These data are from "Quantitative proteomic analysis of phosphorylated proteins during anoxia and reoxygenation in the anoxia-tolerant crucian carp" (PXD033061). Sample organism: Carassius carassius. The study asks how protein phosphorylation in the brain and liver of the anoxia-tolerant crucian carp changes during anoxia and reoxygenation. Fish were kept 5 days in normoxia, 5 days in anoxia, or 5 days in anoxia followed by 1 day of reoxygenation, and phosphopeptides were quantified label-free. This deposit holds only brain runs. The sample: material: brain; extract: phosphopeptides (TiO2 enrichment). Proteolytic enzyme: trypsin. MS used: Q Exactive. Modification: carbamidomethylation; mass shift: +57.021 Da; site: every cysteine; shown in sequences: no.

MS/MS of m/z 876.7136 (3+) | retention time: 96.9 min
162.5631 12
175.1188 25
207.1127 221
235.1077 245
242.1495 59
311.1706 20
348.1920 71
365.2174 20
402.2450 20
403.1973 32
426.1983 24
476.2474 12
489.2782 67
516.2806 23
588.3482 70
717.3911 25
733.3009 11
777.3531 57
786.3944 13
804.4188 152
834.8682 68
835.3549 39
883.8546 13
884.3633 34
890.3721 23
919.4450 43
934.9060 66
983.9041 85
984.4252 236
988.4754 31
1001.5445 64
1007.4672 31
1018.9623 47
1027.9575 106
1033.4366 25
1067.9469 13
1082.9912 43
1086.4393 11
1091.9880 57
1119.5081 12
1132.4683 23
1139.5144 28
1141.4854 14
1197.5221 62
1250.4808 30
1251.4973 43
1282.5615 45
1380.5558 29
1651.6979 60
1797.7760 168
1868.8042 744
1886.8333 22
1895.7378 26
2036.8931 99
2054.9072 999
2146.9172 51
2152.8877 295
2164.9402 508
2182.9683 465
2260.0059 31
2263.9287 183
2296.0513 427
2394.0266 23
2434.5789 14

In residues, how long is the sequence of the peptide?
Its length is 22 residues.

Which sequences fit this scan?
AYLQSVAEDRDYMS[Phospho]DSEVSNIR
Confidence in the match: 0.99

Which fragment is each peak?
{"y1": 175.1188, "y3": 402.2450, "y4": 489.2782, "y5": 588.3482, "y6": 717.3911, "y7": 804.4188, "y8": 919.4450, "y9": 1086.4393, "y11": 1380.5558, "y13": 1651.6979, "y14^2": 883.8546, "y15": 1895.7378, "y16^2": 983.9041, "y17^2": 1033.4366, "y18": 2152.8877, "y20": 2394.0266, "y20^2": 1197.5221, "b2": 235.1077, "b3": 348.1920, "b4": 476.2474, "y9-98": 988.4754, "y10-98": 1119.5081, "y11-98": 1282.5615, "y13-98^2": 777.3531, "y14-98^2": 834.8682, "y15-98": 1797.7760, "y16-98": 1868.8042, "y16-98^2": 934.9060, "y17-98^2": 984.4252, "y18-98": 2054.9072, "y18-98^2": 1027.9575, "y18-18^2": 1067.9469, "y19-98": 2182.9683, "y19-17": 2263.9287, "y19-98^2": 1091.9880, "y19-17^2": 1132.4683, "y20-98": 2296.0513, "a2": 207.1127, "int. LQ": 242.1495}